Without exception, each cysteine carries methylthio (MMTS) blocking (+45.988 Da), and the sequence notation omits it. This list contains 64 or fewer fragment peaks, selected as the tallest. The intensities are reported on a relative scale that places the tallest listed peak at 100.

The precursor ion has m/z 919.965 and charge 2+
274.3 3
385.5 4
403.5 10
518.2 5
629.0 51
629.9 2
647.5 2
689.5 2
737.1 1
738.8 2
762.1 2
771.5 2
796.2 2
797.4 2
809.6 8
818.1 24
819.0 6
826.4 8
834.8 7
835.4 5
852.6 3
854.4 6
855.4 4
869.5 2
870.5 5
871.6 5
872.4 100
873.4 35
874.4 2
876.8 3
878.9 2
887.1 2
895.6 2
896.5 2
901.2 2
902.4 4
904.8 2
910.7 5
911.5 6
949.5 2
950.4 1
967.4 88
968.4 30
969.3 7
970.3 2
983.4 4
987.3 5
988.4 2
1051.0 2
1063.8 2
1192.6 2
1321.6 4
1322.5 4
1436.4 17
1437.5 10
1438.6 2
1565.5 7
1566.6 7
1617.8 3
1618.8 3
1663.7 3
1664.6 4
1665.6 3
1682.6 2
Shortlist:
#1 AVPLSDLRDPQEDEVR | 0.99
Modified residues: none; Matched intensity: 73%; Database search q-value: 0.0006; Stretches of unproven order: A1-V2, P3-D6, L7-R8, P10-Q11
Explained peaks:
274.3 3 <y2>
385.5 4 <?>
403.5 10 <y3>
518.2 5 <y4>
629.0 51 <y10++>
629.9 2 <?>
647.5 2 <?>
689.5 2 <?>
737.1 1 <?>
738.8 2 <?>
762.1 2 <?>
771.5 2 <?>
796.2 2 <?>
797.4 2 <?>
809.6 8 <?>
818.1 24 <?>
819.0 6 <?>
826.4 8 <?>
834.8 7 <y14++>
835.4 5 <b8-NH3>
852.6 3 <?>
854.4 6 <y7-H2O>
855.4 4 <?>
869.5 2 <?>
870.5 5 <?>
871.6 5 <?>
872.4 100 <y7>
873.4 35 <y7 isotope>
874.4 2 <?>
876.8 3 <?>
878.9 2 <?>
887.1 2 <?>
895.6 2 <?>
896.5 2 <?>
901.2 2 <?>
902.4 4 <?>
904.8 2 <?>
910.7 5 <?>
911.5 6 <?>
949.5 2 <b9-H2O>
950.4 1 <?>
967.4 88 <b9>
968.4 30 <b9 isotope>
969.3 7 <?>
970.3 2 <?>
983.4 4 <?>
987.3 5 <y8>
988.4 2 <y8 isotope>
1051.0 2 <?>
1063.8 2 <?>
1192.6 2 <b11>
1321.6 4 <b12>
1322.5 4 <b12 isotope>
1436.4 17 <b13>
1437.5 10 <b13 isotope>
1438.6 2 <?>
1565.5 7 <b14>
1566.6 7 <b14 isotope>
1617.8 3 <?>
1618.8 3 <?>
1663.7 3 <?>
1664.6 4 <b15>
1665.6 3 <b15 isotope>
1682.6 2 <?>

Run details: Sample from Bemisia tabaci. Sample conditions: material: whole adult insects; medium: cotton seedlings. The digesting enzyme was trypsin. Instrument of acquisition: LTQ Orbitrap Velos. Low-resolution MS/MS; allow 0.5 m/z on fragment masses.